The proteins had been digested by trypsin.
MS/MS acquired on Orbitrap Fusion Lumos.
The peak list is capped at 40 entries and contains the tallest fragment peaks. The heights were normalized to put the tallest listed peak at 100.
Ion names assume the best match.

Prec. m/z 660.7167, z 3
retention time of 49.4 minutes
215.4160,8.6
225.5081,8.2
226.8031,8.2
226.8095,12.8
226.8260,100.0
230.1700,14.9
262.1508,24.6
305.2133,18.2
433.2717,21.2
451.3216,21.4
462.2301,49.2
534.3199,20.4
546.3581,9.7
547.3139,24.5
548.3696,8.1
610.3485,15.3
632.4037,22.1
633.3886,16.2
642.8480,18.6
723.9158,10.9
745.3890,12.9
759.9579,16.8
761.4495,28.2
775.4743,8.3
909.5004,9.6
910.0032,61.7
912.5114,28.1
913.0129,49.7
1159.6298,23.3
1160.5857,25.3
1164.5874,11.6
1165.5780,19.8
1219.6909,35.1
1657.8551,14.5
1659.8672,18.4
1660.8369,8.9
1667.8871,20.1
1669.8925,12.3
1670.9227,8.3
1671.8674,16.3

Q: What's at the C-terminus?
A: R (arginine).

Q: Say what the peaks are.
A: 262.1508 (y2 +SR), 462.2301 (y4 +AE), 1219.6909 (y8), 610.3485 (y8 2+), 723.9158 (y10 2+ +VQ), 433.2717 (b2 +[TMTpro]-GA), 534.3199 (b3 +T), 633.3886 (b4 +V), 761.4495 (b5 +Q), 759.9579 (b9 2+), 305.2133 (intact tag)

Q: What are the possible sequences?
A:
#1 [TMTpro]-GATVQPLK[TMTpro]DAESR	99%

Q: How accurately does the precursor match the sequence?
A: Against the calculated m/z of 660.7172, the error is -0.7 ppm.